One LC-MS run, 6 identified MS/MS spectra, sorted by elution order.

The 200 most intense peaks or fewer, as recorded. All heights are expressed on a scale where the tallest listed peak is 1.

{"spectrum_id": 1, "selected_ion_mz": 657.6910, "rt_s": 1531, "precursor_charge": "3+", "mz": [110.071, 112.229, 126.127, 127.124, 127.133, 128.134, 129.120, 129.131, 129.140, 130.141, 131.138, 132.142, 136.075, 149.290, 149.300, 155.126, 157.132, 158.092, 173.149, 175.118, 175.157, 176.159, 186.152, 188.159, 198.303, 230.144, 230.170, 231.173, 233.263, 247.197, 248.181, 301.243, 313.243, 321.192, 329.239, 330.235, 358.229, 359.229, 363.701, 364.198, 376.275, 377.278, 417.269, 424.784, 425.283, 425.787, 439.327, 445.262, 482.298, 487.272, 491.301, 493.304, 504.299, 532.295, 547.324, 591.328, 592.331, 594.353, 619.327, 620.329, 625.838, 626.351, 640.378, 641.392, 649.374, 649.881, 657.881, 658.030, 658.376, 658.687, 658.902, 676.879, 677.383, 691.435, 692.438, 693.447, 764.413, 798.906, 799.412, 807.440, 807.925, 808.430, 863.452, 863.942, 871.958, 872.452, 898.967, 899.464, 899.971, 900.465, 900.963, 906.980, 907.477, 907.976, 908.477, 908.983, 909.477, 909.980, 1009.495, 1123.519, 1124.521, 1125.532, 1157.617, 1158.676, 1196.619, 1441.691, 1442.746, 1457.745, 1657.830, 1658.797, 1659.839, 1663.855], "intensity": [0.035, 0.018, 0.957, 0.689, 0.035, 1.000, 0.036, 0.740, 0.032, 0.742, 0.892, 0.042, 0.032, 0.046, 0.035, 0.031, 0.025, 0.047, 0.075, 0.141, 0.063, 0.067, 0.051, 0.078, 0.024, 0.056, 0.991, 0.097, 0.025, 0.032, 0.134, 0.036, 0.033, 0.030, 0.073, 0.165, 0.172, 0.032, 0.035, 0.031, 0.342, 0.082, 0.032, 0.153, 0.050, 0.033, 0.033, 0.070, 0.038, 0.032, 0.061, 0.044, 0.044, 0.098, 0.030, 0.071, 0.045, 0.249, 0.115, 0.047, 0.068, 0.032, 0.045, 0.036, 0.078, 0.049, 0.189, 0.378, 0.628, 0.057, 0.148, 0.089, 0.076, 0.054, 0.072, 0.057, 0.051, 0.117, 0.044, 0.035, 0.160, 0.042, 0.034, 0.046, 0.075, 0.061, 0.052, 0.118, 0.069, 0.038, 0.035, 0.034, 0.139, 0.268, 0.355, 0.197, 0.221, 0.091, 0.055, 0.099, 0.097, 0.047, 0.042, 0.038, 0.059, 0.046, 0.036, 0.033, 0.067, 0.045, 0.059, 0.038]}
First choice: [TMT6plex]-QSSSPYEDK[TMT6plex]DK[TMT6plex] (0.99)
Cleavages seen: 8 of 10; Order not fixed by the main ion series: P5-E7
Fragment ions: 376.275 = y1, 491.301 = y2, 424.784 = y3++, 482.298 = y4++, 676.879 = y7++, 358.229 = b1, 445.262 = b2, 532.295 = b3, 619.327 = b4, 1123.519 = b8, 798.906 = y10-NH3++, 330.235 = a1, 417.269 = a2, 504.299 = a3, 591.328 = a4, 136.075 = Y immonium, 230.170 = cleaved tag, 126.127 = tag reporter, 127.124 = tag reporter, 127.133 = tag reporter, 128.134 = tag reporter, 129.131 = tag reporter, 129.140 = tag reporter, 130.141 = tag reporter, 131.138 = tag reporter, 132.142 = tag reporter isotope, 231.173 = cleaved tag isotope, 377.278 = y1 isotope, 425.283 = y3++ isotope, 425.787 = y3++ 2nd isotope, 592.331 = a4 isotope, 620.329 = b4 isotope, 677.383 = y7++ isotope, 799.412 = y10-NH3++ isotope, 1124.521 = b8 isotope, 1125.532 = b8 2nd isotope

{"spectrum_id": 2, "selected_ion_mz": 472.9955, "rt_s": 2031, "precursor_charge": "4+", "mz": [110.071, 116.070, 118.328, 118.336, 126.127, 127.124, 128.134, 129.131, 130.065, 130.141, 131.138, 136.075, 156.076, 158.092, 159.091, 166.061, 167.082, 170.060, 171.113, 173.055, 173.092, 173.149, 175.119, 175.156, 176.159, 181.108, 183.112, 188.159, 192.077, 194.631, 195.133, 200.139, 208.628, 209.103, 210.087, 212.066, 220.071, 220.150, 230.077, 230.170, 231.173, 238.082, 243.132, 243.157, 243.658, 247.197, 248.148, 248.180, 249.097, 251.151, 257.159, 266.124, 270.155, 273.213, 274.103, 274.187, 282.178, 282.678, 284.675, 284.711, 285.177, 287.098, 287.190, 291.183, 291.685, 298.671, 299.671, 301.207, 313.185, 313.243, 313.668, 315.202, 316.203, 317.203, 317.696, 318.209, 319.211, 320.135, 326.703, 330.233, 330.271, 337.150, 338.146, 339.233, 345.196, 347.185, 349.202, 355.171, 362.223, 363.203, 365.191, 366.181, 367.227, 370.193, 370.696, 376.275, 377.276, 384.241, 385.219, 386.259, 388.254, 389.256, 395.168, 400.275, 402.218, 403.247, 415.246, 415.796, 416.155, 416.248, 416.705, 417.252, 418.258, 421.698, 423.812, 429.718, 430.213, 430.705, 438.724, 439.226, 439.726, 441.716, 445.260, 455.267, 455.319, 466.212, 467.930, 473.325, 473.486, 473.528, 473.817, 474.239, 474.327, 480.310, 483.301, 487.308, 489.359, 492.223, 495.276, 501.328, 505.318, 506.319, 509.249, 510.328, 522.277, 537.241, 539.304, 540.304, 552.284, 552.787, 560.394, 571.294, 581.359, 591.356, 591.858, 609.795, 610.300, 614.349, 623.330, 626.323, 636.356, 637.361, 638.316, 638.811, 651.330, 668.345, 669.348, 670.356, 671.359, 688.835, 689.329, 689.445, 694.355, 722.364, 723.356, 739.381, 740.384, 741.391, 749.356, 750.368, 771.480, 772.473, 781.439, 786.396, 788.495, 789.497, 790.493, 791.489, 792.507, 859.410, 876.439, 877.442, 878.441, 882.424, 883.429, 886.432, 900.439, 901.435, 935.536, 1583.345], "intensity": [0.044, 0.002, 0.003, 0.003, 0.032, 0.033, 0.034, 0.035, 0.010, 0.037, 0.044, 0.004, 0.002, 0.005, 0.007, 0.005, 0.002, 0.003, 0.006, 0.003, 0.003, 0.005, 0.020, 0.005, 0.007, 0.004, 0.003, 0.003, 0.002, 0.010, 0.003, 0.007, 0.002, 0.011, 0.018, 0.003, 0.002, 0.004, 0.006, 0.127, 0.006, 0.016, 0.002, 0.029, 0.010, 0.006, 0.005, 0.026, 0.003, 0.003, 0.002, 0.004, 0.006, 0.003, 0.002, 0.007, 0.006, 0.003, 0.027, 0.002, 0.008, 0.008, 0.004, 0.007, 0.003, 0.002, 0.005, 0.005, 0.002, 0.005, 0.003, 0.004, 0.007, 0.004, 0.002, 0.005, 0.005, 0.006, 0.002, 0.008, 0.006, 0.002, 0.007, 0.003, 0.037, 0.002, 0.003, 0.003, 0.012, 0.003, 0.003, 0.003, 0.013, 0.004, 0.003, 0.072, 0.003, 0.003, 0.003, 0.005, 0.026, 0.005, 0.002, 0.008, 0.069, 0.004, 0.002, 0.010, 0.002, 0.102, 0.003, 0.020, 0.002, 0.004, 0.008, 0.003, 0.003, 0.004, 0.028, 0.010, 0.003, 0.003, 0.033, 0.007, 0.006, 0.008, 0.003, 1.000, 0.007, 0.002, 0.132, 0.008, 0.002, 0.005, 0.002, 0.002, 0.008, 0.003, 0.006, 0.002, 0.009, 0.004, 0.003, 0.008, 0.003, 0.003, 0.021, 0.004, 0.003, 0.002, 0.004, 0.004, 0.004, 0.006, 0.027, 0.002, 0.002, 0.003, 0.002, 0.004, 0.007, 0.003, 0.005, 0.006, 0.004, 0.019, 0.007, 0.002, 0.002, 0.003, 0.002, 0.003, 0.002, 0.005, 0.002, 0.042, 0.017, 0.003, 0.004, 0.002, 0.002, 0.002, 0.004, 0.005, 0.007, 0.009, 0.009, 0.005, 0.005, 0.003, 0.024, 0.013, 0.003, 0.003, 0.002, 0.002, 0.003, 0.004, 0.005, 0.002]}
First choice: [TMT6plex]-WPTGDNIHAEHQVR (0.99)
Cleavages seen: 12 of 13; Order not fixed by the main ion series: H11-Q12
Fragment ions: 175.119 = y1, 274.187 = y2, 539.304 = y4, 270.155 = y4++, 668.345 = y5, 739.381 = y6, 370.193 = y6++, 876.439 = y7, 438.724 = y7++, 552.284 = y9++, 609.795 = y10++, 638.316 = y11++, 688.835 = y12++, 416.248 = b1, 614.349 = b3, 786.396 = b5, 900.439 = b6, 158.092 = y1-NH3, 257.159 = y2-NH3, 385.219 = y3-NH3, 522.277 = y4-NH3, 859.410 = y7-NH3, 429.718 = y7-H2O++, 430.213 = y7-NH3++, 882.424 = b6-H2O, 388.254 = a1, 274.103 = int TGD, 287.098 = int GDN, 320.135 = int HAE-H2O, 338.146 = int HAE, 365.191 = int NIH, 395.168 = int EHQ, 110.071 = H immonium, 159.091 = W immonium, 230.170 = cleaved tag, 126.127 = tag reporter, 127.124 = tag reporter, 128.134 = tag reporter, 129.131 = tag reporter, 130.141 = tag reporter, 131.138 = tag reporter, 231.173 = cleaved tag isotope, 370.696 = y6++ isotope, 389.256 = a1 isotope, 417.252 = b1 isotope, 418.258 = b1 2nd isotope, 439.226 = y7++ isotope, 439.726 = y7++ 2nd isotope, 540.304 = y4 isotope, 552.787 = y9++ isotope, 610.300 = y10++ isotope, 638.811 = y11++ isotope, 669.348 = y5 isotope, 670.356 = y5 2nd isotope, 740.384 = y6 isotope, 741.391 = y6 2nd isotope, 877.442 = y7 isotope, 878.441 = y7 2nd isotope, 883.429 = b6-H2O isotope

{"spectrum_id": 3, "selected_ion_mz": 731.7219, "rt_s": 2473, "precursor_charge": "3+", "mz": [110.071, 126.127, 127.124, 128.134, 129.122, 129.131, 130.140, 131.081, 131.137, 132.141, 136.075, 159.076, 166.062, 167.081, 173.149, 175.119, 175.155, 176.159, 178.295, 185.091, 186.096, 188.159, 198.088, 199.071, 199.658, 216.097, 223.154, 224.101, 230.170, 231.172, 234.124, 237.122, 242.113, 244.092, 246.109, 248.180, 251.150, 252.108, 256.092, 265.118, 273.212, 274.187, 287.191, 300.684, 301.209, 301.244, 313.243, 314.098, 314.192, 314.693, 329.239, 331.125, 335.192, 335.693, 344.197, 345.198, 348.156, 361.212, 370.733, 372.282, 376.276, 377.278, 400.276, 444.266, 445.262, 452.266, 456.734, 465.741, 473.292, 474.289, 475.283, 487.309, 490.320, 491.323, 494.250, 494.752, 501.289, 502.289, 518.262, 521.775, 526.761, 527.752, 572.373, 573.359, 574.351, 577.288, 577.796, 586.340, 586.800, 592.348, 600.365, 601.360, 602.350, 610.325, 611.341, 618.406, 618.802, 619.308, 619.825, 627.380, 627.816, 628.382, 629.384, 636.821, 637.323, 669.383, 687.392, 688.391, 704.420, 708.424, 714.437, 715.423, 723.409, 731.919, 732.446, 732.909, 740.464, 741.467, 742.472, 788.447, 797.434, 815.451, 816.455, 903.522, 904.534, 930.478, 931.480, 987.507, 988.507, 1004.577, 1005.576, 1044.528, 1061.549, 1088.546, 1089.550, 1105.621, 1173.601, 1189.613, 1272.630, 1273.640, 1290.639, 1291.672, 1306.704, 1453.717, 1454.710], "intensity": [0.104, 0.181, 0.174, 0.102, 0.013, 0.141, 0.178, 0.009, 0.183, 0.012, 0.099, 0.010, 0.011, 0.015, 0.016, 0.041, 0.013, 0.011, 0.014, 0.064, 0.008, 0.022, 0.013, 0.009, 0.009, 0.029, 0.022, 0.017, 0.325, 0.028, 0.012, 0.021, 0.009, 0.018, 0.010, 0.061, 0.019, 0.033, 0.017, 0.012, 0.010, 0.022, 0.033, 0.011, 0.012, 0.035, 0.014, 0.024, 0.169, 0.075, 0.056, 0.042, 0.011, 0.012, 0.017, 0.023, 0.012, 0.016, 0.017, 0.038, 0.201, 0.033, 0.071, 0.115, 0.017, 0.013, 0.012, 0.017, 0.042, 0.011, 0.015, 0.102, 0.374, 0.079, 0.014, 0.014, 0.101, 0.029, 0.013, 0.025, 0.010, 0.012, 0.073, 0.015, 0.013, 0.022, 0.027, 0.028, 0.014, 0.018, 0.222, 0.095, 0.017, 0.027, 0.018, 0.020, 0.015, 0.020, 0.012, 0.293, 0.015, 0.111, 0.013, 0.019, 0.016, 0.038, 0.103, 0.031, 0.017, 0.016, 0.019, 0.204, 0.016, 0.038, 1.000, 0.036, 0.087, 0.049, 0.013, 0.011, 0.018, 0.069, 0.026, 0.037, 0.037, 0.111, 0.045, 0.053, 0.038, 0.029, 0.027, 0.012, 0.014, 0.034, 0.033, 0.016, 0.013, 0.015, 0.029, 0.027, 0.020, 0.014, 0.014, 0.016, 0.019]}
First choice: [TMT6plex]-VDGVSQDGTTTYIHNK[TMT6plex] (0.99)
Cleavages seen: 15 of 15; Order not fixed by the main ion series: none
Fragment ions: 376.276 = y1, 490.320 = y2, 627.380 = y3, 314.192 = y3++, 740.464 = y4, 370.733 = y4++, 903.522 = y5, 452.266 = y5++, 1004.577 = y6, 1105.621 = y7, 329.239 = b1, 444.266 = b2, 501.289 = b3, 600.365 = b4, 687.392 = b5, 815.451 = b6, 930.478 = b7, 987.507 = b8, 1088.546 = b9, 1189.613 = b10, 1290.639 = b11, 1453.717 = b12, 669.383 = b5-H2O, 797.434 = b6-H2O, 1272.630 = b11-H2O, 301.244 = a1, 473.292 = a3, 131.081 = int GT-CO, 159.076 = int GT, 198.088 = int SQ-H2O, 216.097 = int SQ, 237.122 = int TY-CO, 244.092 = int QD, 251.150 = int IH, 252.108 = int HN, 265.118 = int TY, 331.125 = int SQD, 110.071 = H immonium, 136.075 = Y immonium, 230.170 = cleaved tag, 126.127 = tag reporter, 127.124 = tag reporter, 128.134 = tag reporter, 129.131 = tag reporter, 130.140 = tag reporter, 131.137 = tag reporter, 132.141 = tag reporter isotope, 231.172 = cleaved tag isotope, 314.693 = y3++ isotope, 377.278 = y1 isotope, 491.323 = y2 isotope, 502.289 = b3 isotope, 628.382 = y3 isotope, 629.384 = y3 2nd isotope, 688.391 = b5 isotope, 741.467 = y4 isotope, 742.472 = y4 2nd isotope, 816.455 = b6 isotope, 931.480 = b7 isotope, 988.507 = b8 isotope, 1005.576 = y6 isotope, 1089.550 = b9 isotope, 1273.640 = b11-H2O isotope, 1454.710 = b12 isotope

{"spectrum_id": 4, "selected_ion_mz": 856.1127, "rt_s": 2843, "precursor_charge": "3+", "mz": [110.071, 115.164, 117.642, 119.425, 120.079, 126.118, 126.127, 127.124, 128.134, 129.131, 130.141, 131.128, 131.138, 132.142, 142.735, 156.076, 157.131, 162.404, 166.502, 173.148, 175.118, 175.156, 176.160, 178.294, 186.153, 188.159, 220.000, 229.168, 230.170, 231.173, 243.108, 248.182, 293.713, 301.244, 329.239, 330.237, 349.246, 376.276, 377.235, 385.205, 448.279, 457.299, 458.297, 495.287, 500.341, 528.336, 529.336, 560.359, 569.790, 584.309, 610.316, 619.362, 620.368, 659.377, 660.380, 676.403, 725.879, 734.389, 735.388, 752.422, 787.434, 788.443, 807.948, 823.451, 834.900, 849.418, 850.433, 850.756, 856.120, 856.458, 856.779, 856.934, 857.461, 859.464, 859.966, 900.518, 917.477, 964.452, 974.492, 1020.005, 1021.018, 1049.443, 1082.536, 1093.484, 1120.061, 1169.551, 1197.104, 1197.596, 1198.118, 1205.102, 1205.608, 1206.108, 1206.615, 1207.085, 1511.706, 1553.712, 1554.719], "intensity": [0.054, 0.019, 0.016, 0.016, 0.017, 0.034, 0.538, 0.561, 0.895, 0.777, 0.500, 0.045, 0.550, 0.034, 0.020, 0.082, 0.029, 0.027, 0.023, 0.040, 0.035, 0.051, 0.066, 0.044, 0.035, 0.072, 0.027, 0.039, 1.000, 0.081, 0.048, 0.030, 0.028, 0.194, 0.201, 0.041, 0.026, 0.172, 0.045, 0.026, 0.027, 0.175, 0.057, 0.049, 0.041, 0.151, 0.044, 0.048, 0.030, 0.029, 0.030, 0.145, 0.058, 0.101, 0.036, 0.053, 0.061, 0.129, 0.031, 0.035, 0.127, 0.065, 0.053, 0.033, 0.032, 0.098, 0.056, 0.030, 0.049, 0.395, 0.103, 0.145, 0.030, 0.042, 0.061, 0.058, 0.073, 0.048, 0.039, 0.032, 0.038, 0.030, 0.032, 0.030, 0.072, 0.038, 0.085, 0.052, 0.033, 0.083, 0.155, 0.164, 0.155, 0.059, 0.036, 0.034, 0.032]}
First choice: [TMT6plex]-VQAMQISEK[TMT6plex]EDDDNEK[TMT6plex] (0.99)
Cleavages seen: 13 of 15; Order not fixed by the main ion series: S7-E8, N14-E15
Fragment ions: 376.276 = y1, 619.362 = y3, 734.389 = y4, 849.418 = y5, 964.452 = y6, 1093.484 = y7, 725.879 = y8++, 1020.005 = y13++, 329.239 = b1, 457.299 = b2, 528.336 = b3, 659.377 = b4, 787.434 = b5, 900.518 = b6, 859.464 = b11++, 974.492 = b13++, 301.244 = a1, 500.341 = a3, 850.433 = precursor-NH3+++, 856.120 = precursor+++, 230.170 = cleaved tag, 126.118 = tag reporter, 126.127 = tag reporter, 127.124 = tag reporter, 128.134 = tag reporter, 129.131 = tag reporter, 130.141 = tag reporter, 131.138 = tag reporter, 132.142 = tag reporter isotope, 231.173 = cleaved tag isotope, 529.336 = b3 isotope, 620.368 = y3 isotope, 660.380 = b4 isotope, 735.388 = y4 isotope, 788.443 = b5 isotope, 859.966 = b11++ isotope

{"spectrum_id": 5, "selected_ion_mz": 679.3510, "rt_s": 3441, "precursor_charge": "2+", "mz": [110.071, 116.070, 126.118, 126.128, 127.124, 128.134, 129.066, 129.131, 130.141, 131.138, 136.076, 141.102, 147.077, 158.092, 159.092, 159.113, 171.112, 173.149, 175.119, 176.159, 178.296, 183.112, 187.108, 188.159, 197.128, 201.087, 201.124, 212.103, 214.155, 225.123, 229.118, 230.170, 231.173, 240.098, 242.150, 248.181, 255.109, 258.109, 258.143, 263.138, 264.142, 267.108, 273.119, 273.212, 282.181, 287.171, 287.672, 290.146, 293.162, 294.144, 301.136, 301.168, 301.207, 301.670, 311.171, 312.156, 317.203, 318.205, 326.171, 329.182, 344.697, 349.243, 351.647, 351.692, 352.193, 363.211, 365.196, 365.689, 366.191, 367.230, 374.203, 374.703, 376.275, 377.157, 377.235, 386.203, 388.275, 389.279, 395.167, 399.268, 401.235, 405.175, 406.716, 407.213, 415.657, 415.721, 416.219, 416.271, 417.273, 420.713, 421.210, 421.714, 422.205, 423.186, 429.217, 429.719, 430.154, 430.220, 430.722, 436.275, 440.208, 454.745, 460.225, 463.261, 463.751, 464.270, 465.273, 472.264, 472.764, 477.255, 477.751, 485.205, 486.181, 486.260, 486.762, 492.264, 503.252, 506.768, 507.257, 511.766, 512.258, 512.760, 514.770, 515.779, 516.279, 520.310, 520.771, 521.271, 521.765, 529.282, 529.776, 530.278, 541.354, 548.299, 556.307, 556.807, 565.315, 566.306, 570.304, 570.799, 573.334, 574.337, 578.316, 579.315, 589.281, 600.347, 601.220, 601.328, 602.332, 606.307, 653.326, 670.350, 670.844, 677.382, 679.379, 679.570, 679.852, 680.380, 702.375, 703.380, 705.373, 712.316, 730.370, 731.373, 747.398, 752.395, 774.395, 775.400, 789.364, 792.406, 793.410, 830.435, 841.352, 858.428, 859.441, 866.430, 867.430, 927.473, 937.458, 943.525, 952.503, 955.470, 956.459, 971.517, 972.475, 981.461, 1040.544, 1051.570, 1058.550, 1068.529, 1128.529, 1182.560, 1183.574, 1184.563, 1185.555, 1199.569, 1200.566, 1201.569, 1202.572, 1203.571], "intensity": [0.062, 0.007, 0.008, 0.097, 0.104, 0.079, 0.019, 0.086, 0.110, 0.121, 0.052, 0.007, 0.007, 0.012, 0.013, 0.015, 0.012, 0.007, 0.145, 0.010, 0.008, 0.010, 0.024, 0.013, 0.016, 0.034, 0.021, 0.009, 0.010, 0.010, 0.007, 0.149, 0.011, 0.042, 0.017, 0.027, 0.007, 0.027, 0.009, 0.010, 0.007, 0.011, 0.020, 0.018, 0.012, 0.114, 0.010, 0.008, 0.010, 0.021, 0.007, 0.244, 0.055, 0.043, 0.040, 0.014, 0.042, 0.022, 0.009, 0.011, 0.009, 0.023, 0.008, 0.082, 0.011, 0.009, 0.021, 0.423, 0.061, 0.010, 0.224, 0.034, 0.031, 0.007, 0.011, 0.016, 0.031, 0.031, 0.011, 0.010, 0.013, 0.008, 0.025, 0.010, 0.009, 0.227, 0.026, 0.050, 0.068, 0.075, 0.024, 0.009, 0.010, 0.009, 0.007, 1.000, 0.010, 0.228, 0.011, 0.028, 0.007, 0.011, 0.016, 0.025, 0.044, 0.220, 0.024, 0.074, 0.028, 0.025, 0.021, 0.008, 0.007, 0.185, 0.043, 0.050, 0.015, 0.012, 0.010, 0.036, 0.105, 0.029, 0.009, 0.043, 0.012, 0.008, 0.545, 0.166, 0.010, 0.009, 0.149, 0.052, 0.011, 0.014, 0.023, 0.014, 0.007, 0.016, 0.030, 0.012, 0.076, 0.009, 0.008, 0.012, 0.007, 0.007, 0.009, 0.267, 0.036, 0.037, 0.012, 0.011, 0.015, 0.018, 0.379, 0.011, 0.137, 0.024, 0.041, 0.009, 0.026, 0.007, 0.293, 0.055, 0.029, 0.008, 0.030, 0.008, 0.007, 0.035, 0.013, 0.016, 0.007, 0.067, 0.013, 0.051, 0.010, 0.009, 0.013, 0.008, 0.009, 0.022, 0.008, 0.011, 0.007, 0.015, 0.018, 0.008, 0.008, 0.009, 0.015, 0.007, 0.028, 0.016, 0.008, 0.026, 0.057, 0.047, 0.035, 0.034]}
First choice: [TMT6plex]-FDNVSYLDR (0.90)
Cleavages seen: 8 of 8; Order not fixed by the main ion series: none
Fragment ions: 175.119 = y1, 290.146 = y2, 653.326 = y5, 752.395 = y6, 866.430 = y7, 981.461 = y8, 377.235 = b1, 492.264 = b2, 606.307 = b3, 705.373 = b4, 792.406 = b5, 955.470 = b6, 1183.574 = b8, 158.092 = y1-NH3, 273.119 = y2-NH3, 386.203 = y3-NH3, 589.281 = b3-NH3, 774.395 = b5-H2O, 937.458 = b6-H2O, 349.243 = a1, 464.270 = a2, 578.316 = a3, 677.382 = a4, 927.473 = a6, 670.350 = precursor-H2O++, 136.076 = Y immonium, 230.170 = cleaved tag, 126.118 = tag reporter, 126.128 = tag reporter, 127.124 = tag reporter, 128.134 = tag reporter, 129.131 = tag reporter, 130.141 = tag reporter, 131.138 = tag reporter, 231.173 = cleaved tag isotope, 465.273 = a2 isotope, 775.400 = b5-H2O isotope, 793.410 = b5 isotope, 867.430 = y7 isotope

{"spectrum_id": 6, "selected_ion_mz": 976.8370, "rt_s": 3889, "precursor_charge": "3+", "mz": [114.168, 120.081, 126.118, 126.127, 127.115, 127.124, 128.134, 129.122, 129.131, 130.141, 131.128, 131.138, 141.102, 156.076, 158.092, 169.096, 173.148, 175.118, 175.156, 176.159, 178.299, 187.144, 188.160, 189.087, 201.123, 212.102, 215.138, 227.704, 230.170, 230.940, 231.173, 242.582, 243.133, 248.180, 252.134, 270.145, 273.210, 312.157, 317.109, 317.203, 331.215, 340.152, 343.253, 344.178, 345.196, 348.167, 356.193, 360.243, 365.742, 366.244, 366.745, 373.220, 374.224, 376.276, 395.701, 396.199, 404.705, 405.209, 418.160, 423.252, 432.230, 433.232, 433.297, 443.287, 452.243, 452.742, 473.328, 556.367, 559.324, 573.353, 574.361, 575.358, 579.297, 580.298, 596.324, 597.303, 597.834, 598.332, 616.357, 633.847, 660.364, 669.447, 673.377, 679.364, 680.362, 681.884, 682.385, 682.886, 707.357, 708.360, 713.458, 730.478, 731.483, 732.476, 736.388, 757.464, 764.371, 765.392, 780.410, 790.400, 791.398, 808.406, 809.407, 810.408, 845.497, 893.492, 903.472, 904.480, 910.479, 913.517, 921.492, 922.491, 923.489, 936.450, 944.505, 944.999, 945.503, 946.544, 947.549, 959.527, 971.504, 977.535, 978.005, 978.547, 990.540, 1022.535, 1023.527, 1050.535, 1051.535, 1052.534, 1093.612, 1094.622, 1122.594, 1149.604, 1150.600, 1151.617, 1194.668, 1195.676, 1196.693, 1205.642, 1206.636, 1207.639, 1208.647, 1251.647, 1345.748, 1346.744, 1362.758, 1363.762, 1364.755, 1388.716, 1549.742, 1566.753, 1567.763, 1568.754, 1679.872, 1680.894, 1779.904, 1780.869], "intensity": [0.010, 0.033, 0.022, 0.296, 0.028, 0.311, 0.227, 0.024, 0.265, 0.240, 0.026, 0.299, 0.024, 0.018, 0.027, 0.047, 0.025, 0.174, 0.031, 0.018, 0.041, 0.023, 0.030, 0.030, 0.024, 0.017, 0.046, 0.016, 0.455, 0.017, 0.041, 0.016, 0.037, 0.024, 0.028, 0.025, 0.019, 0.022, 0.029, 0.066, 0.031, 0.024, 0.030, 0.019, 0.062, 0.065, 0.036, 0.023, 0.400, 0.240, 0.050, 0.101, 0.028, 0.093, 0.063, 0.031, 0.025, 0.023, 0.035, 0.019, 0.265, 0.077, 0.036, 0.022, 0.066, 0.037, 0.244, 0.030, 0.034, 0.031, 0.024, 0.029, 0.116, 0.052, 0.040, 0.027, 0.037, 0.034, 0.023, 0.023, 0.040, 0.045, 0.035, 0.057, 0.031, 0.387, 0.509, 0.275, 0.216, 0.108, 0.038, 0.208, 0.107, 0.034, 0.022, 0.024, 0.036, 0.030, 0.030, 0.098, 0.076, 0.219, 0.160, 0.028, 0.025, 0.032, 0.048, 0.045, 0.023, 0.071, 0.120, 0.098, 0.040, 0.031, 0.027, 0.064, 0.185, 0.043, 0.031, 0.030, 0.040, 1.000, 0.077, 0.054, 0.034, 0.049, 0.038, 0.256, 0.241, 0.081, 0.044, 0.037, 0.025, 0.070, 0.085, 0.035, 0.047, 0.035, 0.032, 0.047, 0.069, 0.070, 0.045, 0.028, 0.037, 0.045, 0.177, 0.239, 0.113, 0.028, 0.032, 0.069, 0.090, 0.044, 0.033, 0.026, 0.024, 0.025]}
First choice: [TMT6plex]-SDFQTLEVTSNDPATFTDK[TMT6plex]PTR (0.99)
Cleavages seen: 16 of 21; Order not fixed by the main ion series: T9-D12, P13-A14, P20-T21
Fragment ions: 175.118 = y1, 373.220 = y3, 730.478 = y4, 365.742 = y4++, 845.497 = y5, 423.252 = y5++, 946.544 = y6, 1093.612 = y7, 1194.668 = y8, 597.834 = y8++, 1362.758 = y10, 681.884 = y10++, 1779.904 = y14, 317.203 = b1, 432.230 = b2, 579.297 = b3, 707.357 = b4, 808.406 = b5, 921.492 = b6, 1050.535 = b7, 1149.604 = b8, 1566.753 = b12, 158.092 = y1-NH3, 356.193 = y3-NH3, 713.458 = y4-NH3, 1345.748 = y10-NH3, 673.377 = y10-NH3++, 790.400 = b5-H2O, 903.472 = b6-H2O, 1549.742 = b12-NH3, 679.364 = a4, 780.410 = a5, 893.492 = a6, 1022.535 = a7, 141.102 = int PA-CO, 169.096 = int PA, 187.144 = int TL-CO, 189.087 = int TS, 201.123 = int VT, 215.138 = int TL, 243.133 = int LE, 252.134 = int PAT-H2O, 270.145 = int PAT, 317.109 = int SND, 418.160 = int TSND, 556.367 = int K[TMT6plex]PT, 120.081 = F immonium, 230.170 = cleaved tag, 126.118 = tag reporter, 126.127 = tag reporter, 127.124 = tag reporter, 128.134 = tag reporter, 129.131 = tag reporter, 130.141 = tag reporter, 131.138 = tag reporter, 231.173 = cleaved tag isotope, 366.244 = y4++ isotope, 366.745 = y4++ 2nd isotope, 374.224 = y3 isotope, 433.232 = b2 isotope, 580.298 = b3 isotope, 598.332 = y8++ isotope, 680.362 = a4 isotope, 682.385 = y10++ isotope, 682.886 = y10++ 2nd isotope, 708.360 = b4 isotope, 731.483 = y4 isotope, 791.398 = b5-H2O isotope, 809.407 = b5 isotope, 810.408 = b5 2nd isotope, 904.480 = b6-H2O isotope, 922.491 = b6 isotope, 923.489 = b6 2nd isotope, 947.549 = y6 isotope, 1051.535 = b7 isotope, 1052.534 = b7 2nd isotope, 1094.622 = y7 isotope, 1150.600 = b8 isotope, 1195.676 = y8 isotope, 1346.744 = y10-NH3 isotope, 1363.762 = y10 isotope, 1364.755 = y10 2nd isotope, 1567.763 = b12 isotope, 1568.754 = b12 2nd isotope

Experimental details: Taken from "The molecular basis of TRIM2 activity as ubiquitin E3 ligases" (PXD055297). The study's record names Homo sapiens and Mus musculus. Sample details: method: TMT isobaric labelling, high pH reversed-phase fractionation, nanoLC-MS/MS DDA; fraction: fraction 10. The sample was digested using trypsin. The method of fragmentation was HCD.